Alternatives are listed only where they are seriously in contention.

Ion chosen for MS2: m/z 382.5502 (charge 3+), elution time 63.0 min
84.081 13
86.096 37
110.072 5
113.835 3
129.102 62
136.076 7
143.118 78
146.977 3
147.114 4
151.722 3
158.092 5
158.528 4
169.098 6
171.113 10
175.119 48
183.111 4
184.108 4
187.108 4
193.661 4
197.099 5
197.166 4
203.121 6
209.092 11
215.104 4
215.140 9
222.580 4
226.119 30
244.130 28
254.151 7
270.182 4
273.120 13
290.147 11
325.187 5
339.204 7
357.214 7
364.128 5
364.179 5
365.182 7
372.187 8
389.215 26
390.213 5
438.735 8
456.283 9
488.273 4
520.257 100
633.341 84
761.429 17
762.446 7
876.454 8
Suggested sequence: GLVDKIMVDR
Assignment confidence: very high
Molecular formula: C49H88N14O15S | Theoretical neutral mass: 1144.6274 Da | Intensity explained: 70% | Bonds covered: 8 of 9 | From protein: Plectin (PLEC, Q15149) | Species: Homo sapiens | Stretches of unproven order: G1-L2
Fragment ions:
ion	m/z
y1	175.119
y2	290.147
y3	389.215
y4	520.257
y5	633.341
y6	761.429
y7	876.454
y7 2+	438.735
y8 2+	488.273
b2	171.113
b3	270.182
y1-NH3	158.092
y2-NH3	273.120
y3-NH3	372.187
a2	143.118
int. VD-CO	187.108
int. VD	215.104
int. DK	244.130
int. DKI	357.214
int. LVDK	456.283
imm. K-NH3	84.081
imm. L/I	86.096

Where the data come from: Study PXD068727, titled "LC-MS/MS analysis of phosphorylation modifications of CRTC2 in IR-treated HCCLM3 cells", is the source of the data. The sample under study is from Homo sapiens. Digestion enzyme: trypsin. Acquired on Orbitrap Eclipse with HCD.